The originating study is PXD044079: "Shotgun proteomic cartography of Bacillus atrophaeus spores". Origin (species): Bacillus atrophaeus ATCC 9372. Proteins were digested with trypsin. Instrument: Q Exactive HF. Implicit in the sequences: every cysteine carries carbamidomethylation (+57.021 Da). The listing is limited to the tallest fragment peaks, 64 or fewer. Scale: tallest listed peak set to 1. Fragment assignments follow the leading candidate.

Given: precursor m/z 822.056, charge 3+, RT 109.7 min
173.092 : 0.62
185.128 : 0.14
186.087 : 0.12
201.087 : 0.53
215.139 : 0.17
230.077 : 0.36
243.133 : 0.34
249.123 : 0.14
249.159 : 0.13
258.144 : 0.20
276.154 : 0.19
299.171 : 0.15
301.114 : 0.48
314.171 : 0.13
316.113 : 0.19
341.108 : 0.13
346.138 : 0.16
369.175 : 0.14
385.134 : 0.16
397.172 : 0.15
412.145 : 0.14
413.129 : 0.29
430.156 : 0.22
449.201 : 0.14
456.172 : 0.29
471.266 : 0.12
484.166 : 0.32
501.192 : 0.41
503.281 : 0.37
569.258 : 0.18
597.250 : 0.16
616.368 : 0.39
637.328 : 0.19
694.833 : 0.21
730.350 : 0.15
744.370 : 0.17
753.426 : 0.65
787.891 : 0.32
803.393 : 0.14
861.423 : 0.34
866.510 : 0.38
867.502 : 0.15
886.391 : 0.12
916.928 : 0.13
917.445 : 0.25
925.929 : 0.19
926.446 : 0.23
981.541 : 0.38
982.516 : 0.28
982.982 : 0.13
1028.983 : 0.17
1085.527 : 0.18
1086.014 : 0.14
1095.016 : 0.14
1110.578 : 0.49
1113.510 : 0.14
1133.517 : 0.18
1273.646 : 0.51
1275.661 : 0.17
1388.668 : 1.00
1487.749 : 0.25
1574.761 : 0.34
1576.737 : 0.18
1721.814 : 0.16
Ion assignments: y(2) at 276.154 | y(4) at 503.281 | y(5) at 616.368 | y(6) at 753.426 | y(7) at 866.510 | y(8) at 981.541 | y(9) at 1110.578 | y(10) at 1273.646 | y(10)^2 at 637.328 | y(11) at 1388.668 | y(11)^2 at 694.833 | y(12) at 1487.749 | y(12)^2 at 744.370 | y(13) at 1574.761 | y(13)^2 at 787.891 | y(14) at 1721.814 | y(14)^2 at 861.423 | y(15)^2 at 925.929 | b(2) at 201.087 | b(3) at 316.113 | b(4) at 430.156 | b(5) at 501.192 | b(19)^2 at 1095.016 | y(2)-H2O at 258.144 | y(15)-H2O^2 at 916.928 | y(15)-NH3^2 at 917.445 | b(4)-H2O at 412.145 | b(4)-NH3 at 413.129 | b(5)-NH3 at 484.166 | b(6)-NH3 at 597.250 | b(19)-H2O^2 at 1086.014 | a(2) at 173.092 | internal-AL at 185.128 | internal-NA at 186.087 | internal-LE-CO at 215.139 | internal-DN at 230.077 | internal-LE at 243.133 | internal-NAL at 299.171 | internal-DNA at 301.114 | internal-ALE at 314.171 | internal-FSVD at 449.201
Candidates, best first:
  AEDNALEFSVDYEDIHLNIEK, confident, 99%
Mods: none
Chemical formula: C108H162N26O40
Calculated monoisotopic mass: 2463.1442 Da
Intensity explained: 76%
Cleavages seen: 17 of 20
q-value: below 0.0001
Protein match: Argininosuccinate lyase (argH, A0ABM5M037)
Residues: 70-90
Species: Bacillus atrophaeus
Measured neutral mass: 2463.146 Da